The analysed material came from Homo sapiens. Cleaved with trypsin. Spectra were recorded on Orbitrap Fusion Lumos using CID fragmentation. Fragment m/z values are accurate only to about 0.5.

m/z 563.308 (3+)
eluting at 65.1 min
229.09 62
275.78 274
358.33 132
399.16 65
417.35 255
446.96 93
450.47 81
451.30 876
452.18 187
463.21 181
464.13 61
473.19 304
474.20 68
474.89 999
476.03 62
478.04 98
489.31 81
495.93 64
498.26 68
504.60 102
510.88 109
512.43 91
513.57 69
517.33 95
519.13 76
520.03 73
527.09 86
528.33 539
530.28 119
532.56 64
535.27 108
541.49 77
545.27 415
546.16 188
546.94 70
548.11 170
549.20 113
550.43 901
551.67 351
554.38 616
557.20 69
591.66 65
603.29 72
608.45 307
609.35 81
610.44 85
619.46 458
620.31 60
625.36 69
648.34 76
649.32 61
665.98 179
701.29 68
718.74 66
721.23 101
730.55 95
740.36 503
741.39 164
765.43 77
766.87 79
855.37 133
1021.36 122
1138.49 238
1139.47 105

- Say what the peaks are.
  451.30: y1 +K[TMTpro], 550.43: y2 +V, 275.78: y2++, 417.35: y5++ +PSV, 474.89: y6++ +D, 608.45: y9++ +PGI, 665.98: y10++ +D, 730.55: y11++ +E, 229.09: b2 +DL, 473.19: b4 +ED, 740.36: b7 +PGI, 855.37: b8 +D, 1138.49: b11 +PSV, 619.46: b12++ +V, 610.44: b12-H2O++, 452.18: y1 13C, 474.20: b4 13C, 741.39: b7 13C, 1139.47: b11 13C

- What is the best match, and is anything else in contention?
  1. DLEDPGIDPSVVK[TMTpro] (confidence 99%)

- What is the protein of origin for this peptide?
  Dystonin (DST, Q03001), residues 6183 to 6195.

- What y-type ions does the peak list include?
  y1, y2, y5, y6, y9, y10 and y11.

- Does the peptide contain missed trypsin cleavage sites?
  No missed sites.

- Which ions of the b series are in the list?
  b2, b4, b7, b8, b11 and b12.